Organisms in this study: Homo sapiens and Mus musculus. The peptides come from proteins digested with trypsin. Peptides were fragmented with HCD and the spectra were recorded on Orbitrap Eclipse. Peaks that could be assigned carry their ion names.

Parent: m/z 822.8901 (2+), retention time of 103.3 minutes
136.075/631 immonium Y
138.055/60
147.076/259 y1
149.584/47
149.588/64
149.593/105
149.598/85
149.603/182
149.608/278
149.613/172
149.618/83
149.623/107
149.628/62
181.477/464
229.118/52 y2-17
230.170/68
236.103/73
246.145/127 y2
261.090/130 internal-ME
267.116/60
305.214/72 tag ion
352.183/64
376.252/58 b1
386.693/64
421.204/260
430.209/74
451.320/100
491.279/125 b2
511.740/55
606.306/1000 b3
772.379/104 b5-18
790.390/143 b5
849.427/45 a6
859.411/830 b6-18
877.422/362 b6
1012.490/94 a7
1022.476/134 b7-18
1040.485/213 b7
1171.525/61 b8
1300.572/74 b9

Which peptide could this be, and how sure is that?
- [TMTpro]-ADDPSSYMEVVQ [0.99]

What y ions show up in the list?
y1 and y2.

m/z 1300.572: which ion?
The identity of the m/z 1300.572 peak is b9: the first 9 residues (ADDPSSYME), charge 1+.

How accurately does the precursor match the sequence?
Theory gives m/z 822.8909; the error is then -1.0 ppm.

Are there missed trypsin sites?
No missed sites.